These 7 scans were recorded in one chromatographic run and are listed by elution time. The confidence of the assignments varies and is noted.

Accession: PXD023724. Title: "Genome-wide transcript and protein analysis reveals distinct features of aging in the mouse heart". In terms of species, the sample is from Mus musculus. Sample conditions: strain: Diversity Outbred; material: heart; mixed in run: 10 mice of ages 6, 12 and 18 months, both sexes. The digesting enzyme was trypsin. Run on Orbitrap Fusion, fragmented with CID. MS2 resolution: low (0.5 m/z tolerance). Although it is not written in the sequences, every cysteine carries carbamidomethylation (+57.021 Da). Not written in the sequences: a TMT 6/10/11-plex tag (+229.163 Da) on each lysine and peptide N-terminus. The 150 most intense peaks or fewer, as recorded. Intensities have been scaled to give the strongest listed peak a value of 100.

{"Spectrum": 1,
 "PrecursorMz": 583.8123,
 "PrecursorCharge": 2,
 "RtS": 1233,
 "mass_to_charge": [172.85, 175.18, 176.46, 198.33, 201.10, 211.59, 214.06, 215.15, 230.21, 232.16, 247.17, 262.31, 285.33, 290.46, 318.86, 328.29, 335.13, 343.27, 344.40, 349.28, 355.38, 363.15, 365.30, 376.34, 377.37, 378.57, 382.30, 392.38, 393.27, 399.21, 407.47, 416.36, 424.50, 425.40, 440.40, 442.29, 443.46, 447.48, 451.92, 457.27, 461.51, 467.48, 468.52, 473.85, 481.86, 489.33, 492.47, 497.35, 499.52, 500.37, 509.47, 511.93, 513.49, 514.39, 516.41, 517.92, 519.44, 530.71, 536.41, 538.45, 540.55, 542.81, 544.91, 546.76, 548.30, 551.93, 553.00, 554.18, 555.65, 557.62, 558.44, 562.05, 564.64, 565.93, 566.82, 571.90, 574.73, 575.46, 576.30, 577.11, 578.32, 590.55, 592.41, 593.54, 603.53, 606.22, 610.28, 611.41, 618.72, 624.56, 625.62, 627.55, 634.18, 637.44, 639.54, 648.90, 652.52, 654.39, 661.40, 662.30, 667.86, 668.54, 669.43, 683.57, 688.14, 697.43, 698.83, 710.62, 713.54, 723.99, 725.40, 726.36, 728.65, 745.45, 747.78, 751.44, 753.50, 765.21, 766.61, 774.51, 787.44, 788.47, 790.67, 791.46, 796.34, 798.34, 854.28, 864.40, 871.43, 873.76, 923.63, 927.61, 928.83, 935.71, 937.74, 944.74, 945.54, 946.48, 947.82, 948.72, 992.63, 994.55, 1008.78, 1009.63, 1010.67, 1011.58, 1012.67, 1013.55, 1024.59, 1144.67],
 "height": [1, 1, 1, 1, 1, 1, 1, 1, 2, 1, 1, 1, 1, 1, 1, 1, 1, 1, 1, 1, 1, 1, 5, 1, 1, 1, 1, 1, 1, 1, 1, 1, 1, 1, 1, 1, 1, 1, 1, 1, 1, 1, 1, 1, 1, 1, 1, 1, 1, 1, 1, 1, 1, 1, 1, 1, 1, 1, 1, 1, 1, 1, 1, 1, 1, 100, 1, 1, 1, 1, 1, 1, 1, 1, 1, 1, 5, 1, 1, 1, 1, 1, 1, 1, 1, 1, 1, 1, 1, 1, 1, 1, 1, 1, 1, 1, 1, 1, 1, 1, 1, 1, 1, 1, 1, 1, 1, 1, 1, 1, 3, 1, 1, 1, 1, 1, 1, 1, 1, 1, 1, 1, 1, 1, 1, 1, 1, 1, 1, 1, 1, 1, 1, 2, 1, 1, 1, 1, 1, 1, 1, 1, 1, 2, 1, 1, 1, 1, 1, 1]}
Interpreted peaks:
365.30  a1
574.73  precursor-H2O 2+
725.40  b4
726.36  b4 iso1
Ranking:
#1 YM(+15.99)NAPLGR, strong

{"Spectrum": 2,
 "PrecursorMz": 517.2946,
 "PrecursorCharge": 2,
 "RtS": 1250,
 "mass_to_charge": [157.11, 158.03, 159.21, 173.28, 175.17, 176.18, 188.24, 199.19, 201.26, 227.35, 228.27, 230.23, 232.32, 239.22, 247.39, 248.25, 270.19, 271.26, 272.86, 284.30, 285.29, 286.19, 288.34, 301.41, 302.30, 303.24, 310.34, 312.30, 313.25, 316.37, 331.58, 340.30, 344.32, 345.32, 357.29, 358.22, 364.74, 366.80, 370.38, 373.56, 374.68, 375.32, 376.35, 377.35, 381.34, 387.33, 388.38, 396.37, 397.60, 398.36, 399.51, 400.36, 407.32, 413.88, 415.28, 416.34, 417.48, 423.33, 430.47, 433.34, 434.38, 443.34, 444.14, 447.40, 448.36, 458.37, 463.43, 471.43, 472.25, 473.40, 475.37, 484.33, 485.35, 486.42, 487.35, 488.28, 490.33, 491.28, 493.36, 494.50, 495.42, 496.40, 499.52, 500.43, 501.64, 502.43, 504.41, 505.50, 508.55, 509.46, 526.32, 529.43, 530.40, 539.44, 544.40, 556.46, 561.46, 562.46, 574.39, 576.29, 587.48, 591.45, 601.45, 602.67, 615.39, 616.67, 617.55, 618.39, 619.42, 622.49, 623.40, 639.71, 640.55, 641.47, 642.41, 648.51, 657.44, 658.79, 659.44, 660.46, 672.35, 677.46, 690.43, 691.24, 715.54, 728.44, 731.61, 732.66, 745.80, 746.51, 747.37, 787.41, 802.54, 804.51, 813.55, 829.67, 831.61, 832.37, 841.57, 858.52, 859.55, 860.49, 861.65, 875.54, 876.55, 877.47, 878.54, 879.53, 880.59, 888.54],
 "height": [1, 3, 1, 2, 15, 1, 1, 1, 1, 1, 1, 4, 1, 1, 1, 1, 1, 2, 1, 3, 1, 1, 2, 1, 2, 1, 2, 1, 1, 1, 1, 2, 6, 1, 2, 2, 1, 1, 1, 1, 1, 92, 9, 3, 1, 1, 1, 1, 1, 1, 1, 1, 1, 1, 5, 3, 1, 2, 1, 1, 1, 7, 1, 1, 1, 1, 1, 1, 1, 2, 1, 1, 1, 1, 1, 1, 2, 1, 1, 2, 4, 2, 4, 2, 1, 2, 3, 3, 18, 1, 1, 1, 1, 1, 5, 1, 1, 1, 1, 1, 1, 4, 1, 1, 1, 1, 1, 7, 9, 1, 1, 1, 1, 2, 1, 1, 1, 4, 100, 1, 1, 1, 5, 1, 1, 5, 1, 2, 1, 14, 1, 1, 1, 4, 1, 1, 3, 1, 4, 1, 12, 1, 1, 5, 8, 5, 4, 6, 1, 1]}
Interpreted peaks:
175.17  y1
288.34  y2
344.32  b1
358.22  y3-NH3
375.32  y3
376.35  y3 iso1
415.28  a2
443.34  b2
444.14  b2 iso1
490.33  y4
508.55  precursor-H2O 2+
544.40  b3
591.45  y5
641.47  b4-H2O
659.44  b4
660.46  b4 iso1
690.43  y6
691.24  y6 iso1
728.44  b5-H2O
746.51  b5
747.37  b5 iso1
841.57  b6-H2O
859.55  b6
860.49  b6 iso1
Ranking:
#1 NVTDSLR, very strong

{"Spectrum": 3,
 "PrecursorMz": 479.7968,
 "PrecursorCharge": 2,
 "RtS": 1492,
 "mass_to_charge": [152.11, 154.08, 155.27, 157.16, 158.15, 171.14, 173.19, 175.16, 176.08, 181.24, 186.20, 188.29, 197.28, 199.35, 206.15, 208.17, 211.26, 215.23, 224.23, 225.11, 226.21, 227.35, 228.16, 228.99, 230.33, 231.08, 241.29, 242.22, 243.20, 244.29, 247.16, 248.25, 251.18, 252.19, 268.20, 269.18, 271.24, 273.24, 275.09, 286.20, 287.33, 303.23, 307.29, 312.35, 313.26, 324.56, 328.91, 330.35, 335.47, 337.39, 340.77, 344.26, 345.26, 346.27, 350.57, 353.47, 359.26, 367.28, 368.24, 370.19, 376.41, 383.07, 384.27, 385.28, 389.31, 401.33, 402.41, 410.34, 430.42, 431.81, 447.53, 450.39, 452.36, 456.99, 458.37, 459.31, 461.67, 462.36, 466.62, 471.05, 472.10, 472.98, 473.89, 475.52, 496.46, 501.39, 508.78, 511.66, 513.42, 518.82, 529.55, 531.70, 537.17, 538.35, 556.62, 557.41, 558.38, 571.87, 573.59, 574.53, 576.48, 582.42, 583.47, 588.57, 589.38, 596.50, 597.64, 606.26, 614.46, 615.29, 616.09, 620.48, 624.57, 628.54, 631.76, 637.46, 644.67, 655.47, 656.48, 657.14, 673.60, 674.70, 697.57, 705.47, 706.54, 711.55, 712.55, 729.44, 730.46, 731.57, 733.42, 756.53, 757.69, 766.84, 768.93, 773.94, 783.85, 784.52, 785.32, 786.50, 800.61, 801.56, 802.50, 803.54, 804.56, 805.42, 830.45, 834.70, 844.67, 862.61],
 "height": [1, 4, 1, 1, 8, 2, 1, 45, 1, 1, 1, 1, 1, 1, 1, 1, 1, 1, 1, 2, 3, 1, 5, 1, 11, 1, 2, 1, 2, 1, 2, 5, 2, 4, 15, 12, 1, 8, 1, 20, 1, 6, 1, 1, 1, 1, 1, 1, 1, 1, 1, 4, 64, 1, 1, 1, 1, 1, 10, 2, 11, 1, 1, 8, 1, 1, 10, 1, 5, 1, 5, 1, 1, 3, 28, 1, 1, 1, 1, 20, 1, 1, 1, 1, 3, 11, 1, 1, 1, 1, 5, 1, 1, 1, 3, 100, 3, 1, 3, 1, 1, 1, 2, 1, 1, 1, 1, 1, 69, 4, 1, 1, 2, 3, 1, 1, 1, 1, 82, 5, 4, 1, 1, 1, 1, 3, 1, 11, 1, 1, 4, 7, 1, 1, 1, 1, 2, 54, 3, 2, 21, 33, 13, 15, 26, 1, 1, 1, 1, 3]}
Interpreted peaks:
158.15  y1-NH3
175.16  y1
345.26  y3 or b1
385.28  b2-NH3
402.41  b2
458.37  y4
459.31  y4 iso1
471.05  precursor-H2O 2+
501.39  b3
557.41  y5
558.38  y5 iso1
614.46  y6
615.29  y6 iso1
756.53  a6
784.52  b6
Ranking:
#1 DGVLLGR, moderate

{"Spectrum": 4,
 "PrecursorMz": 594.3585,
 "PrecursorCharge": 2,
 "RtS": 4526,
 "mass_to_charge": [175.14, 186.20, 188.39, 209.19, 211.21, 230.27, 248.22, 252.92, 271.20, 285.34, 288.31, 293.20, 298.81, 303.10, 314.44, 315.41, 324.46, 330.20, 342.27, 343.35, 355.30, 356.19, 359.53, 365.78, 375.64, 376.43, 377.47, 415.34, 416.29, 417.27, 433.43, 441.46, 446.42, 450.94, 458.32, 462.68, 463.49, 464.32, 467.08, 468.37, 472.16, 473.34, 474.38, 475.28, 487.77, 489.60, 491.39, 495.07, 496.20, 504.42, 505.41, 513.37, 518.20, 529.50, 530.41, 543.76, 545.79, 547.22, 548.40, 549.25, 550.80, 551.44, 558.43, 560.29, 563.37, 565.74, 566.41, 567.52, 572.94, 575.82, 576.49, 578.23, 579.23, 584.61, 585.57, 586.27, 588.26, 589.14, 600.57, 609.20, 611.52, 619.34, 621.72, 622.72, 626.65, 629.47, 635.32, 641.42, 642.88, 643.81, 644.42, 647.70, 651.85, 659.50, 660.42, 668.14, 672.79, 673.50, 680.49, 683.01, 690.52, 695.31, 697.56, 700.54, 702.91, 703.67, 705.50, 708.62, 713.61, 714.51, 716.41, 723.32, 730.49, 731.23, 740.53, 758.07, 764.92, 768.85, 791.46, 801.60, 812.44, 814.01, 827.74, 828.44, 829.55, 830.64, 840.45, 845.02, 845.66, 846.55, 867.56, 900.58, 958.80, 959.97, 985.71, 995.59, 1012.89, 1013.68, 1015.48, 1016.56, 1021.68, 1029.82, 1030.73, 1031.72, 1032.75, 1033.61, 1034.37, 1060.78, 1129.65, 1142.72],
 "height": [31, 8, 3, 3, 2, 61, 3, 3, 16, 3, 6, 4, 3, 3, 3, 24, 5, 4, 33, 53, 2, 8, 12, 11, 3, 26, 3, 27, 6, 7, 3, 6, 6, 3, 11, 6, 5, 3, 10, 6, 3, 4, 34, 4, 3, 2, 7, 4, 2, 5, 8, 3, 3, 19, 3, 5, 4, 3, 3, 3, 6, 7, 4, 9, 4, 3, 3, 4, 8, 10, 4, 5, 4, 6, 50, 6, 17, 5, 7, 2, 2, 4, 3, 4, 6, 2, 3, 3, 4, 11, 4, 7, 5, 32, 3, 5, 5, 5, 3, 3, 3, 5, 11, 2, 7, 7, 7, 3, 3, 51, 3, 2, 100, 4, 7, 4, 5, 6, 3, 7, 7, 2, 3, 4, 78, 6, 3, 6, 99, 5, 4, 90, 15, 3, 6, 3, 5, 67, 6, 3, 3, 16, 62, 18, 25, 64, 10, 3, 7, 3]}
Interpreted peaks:
175.14  y1
271.20  y2-NH3
288.31  y2
315.41  a1
342.27  y3-NH3
343.35  b1
446.42  a2
458.32  y4
474.38  b2
475.28  b2 iso1
529.50  y5
530.41  y5 iso1
560.29  a3
585.57  precursor-H2O 2+
641.42  b4-H2O
659.50  b4
660.42  b4 iso1
697.56  y7-NH3
714.51  y7
730.49  b5
829.55  b6
830.64  b6 iso1
845.66  y8
846.55  y8 iso1
900.58  b7
1013.68  b8
Ranking:
#1 LMNAAVALR, very strong

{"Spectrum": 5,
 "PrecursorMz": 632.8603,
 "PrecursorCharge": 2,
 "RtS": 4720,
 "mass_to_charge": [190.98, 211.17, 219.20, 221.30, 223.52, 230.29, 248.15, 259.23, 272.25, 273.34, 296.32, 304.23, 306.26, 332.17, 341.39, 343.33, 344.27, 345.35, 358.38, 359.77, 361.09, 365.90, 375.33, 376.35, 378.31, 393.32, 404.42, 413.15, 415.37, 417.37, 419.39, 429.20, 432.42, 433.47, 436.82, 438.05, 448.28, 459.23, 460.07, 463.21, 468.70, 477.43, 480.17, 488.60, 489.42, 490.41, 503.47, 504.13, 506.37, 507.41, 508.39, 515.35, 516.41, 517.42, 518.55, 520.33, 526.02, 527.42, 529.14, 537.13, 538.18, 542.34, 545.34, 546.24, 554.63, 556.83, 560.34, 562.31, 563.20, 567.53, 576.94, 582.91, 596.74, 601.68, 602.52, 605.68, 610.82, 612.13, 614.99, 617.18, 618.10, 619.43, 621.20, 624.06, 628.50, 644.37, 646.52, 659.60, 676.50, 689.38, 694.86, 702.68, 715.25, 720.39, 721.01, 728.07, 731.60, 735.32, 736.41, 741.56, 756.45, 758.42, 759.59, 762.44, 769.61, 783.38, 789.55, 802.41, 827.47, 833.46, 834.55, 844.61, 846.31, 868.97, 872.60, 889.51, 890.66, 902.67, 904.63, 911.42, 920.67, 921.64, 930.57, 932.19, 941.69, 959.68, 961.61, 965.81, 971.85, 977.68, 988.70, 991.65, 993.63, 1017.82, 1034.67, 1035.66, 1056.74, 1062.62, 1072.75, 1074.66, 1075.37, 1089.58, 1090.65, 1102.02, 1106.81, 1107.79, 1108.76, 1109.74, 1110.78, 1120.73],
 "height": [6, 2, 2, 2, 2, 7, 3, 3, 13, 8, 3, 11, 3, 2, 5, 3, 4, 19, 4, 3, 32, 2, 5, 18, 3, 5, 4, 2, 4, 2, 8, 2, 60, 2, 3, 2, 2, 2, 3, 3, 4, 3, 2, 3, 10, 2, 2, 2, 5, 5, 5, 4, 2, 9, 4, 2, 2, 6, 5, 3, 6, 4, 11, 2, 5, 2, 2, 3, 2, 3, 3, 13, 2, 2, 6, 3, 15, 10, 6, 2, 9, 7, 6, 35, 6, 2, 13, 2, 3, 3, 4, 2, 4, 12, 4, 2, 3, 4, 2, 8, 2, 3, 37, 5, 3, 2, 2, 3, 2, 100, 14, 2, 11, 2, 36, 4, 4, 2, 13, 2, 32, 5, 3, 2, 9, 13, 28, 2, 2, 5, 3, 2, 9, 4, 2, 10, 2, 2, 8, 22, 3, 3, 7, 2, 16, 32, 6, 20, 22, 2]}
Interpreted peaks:
306.26  y2
345.35  b1
361.09  y6 2+
375.33  y3-H2O
376.35  y3-NH3
393.32  y3
404.42  a2
432.42  b2
433.47  b2 iso1
489.42  y4-NH3
490.41  y4-NH3 iso1
506.37  y4
517.42  a3
527.42  b3-H2O
545.34  b3
546.24  b3 iso1
619.43  y5
624.06  precursor-H2O 2+
628.50  b4-H2O
646.52  b4
720.39  y6
741.56  b5-H2O
759.59  b5
833.46  y7
834.55  y7 iso1
872.60  b6
920.67  y8
921.64  y8 iso1
941.69  b7-H2O
959.68  b7
1072.75  b8-H2O
1090.65  b8
Ranking:
#1 DSITLISMR, very strong

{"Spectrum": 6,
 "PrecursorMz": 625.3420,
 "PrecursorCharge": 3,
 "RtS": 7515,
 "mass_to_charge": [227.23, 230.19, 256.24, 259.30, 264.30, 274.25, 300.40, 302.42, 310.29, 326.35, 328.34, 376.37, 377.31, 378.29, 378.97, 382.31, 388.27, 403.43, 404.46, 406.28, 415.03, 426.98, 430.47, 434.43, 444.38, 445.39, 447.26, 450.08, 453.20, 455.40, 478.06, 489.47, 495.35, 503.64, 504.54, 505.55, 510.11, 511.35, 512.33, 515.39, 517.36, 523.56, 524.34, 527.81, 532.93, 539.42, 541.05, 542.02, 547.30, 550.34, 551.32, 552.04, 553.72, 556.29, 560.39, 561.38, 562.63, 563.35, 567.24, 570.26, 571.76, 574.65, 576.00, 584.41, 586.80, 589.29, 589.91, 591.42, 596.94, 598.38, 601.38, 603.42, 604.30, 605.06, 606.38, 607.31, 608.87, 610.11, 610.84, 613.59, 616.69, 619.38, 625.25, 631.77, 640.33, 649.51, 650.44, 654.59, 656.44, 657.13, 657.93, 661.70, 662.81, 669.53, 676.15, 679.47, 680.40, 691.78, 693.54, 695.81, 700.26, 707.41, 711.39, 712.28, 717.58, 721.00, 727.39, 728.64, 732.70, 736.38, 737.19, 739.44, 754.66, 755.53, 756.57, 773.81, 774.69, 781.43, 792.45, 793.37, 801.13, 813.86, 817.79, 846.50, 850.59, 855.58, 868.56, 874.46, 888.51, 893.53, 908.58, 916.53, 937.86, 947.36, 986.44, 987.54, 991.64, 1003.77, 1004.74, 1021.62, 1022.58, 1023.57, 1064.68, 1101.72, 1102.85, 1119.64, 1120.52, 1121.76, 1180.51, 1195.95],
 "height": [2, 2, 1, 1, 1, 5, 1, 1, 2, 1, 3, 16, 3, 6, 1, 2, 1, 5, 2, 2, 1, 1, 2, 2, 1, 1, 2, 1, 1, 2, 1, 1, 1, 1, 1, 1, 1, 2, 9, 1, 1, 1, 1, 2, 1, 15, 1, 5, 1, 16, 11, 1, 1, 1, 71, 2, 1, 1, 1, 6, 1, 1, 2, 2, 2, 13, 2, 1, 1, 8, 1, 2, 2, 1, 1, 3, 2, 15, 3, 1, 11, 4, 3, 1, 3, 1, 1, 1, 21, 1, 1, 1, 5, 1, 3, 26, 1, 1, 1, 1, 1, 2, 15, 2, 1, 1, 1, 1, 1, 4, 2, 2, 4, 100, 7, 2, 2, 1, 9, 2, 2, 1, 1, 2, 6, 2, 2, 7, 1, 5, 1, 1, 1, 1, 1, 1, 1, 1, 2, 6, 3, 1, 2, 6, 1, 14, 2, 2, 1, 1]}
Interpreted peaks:
274.25  y2
403.43  y3
404.46  y3 iso1
430.47  b2
447.26  y7 2+
542.02  b8 2+
550.34  y4
560.39  y9 2+
589.29  b9-H2O 2+
598.38  b9 2+
610.11  y10 2+
656.44  b4
679.47  y5
680.40  y5 iso1
736.38  b11 2+
755.53  b5
756.57  b5 iso1
792.45  y6
793.37  y6 iso1
850.59  b13 2+
893.53  y7
1064.68  b8-H2O
1119.64  y9
1120.52  y9 iso1
Ranking:
#1 SLPEVPETIEFEVR, very strong

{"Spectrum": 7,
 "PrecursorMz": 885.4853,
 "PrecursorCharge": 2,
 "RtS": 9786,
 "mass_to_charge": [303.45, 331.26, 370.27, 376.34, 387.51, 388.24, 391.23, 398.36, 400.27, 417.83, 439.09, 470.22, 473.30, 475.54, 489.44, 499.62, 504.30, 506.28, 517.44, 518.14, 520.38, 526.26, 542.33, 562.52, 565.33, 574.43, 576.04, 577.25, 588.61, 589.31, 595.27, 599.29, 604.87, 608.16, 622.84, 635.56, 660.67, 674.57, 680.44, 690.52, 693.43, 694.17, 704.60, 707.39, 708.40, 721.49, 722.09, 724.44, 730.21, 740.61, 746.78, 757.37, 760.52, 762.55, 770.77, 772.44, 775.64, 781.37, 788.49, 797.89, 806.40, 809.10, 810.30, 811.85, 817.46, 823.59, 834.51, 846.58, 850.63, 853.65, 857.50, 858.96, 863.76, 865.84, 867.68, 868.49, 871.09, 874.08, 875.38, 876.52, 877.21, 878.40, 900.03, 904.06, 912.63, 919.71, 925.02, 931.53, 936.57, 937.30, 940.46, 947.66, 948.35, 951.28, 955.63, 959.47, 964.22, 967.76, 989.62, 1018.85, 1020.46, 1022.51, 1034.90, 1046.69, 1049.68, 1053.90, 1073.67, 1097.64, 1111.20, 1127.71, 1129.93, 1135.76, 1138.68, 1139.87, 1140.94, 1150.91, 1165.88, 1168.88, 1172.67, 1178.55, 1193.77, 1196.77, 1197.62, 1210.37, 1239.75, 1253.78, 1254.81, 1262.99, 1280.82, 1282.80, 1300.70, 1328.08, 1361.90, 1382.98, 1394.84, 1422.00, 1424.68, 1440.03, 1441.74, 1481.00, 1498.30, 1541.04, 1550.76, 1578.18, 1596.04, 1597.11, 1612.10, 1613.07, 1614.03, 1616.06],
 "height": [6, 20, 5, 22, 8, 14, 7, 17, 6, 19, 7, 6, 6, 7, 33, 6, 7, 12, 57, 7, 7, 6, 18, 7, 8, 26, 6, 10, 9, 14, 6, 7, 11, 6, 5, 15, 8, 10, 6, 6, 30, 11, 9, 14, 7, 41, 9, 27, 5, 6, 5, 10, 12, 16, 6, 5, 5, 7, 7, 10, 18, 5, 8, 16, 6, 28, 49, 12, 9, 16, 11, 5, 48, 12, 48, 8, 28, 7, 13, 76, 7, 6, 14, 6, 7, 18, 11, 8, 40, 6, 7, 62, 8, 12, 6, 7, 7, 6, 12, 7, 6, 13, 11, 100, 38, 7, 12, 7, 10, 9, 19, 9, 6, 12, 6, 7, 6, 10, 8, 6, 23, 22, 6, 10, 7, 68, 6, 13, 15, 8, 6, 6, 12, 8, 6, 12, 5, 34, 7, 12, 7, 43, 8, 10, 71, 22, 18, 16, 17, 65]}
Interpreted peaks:
331.26  b1
370.27  b2-H2O
388.24  b2
391.23  y3
473.30  y4-NH3
489.44  a3
517.44  b3
574.43  b4
577.25  y5
707.39  y6-NH3
708.40  y6-NH3 iso1
721.49  b5
724.44  y6
823.59  y7
834.51  b6
876.52  precursor-H2O 2+
936.57  y8
947.66  b7
1046.69  b8
1049.68  y9
1193.77  b9
1196.77  y10
1197.62  y10 iso1
1253.78  y11
1254.81  y11 iso1
1280.82  b10
1361.90  b11-H2O
1440.03  y13
1481.00  b12
1596.04  b13
1597.11  b13 iso1
Ranking:
#1 TGEGFLLVFSVTDR, very strong